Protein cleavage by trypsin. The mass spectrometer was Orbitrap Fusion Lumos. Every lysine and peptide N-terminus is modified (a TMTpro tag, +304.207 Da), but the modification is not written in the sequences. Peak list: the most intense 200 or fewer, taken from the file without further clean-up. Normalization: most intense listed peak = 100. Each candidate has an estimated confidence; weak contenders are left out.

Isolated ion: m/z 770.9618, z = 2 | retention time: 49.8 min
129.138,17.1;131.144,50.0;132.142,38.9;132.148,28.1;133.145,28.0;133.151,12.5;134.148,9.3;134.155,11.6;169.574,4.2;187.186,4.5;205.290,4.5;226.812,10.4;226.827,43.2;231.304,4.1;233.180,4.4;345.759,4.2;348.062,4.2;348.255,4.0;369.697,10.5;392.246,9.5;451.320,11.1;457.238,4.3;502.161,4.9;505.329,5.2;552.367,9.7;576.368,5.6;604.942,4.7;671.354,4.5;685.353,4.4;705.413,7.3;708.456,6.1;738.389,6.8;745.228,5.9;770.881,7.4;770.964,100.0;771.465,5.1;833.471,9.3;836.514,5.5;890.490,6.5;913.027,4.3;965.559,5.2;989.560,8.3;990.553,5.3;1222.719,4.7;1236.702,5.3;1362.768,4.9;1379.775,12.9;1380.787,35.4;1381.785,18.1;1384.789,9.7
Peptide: SLAEQGVTK
Match confidence: 0.99
Close rivals: none found
Chemical formula: C55[13C]14H119N13[15N]4O21
Calculated monoisotopic mass: 1539.9118 Da
Intensity explained: 62%
Order taken from the database: none
What each peak is:
770.964	parent 2+
131.144	reporter ion
132.142	reporter ion
132.148	reporter ion
133.145	reporter ion
129.138	reporter ion
133.151	reporter ion
134.155	reporter ion
451.320	y1
552.367	y2
392.246	b1
134.148	reporter ion
833.471	b5
989.560	b7
705.413	b4
890.490	b6
708.456	y4
576.368	b3
836.514	y5
965.559	y6
505.329	b2
771.465	parent 2+ 13C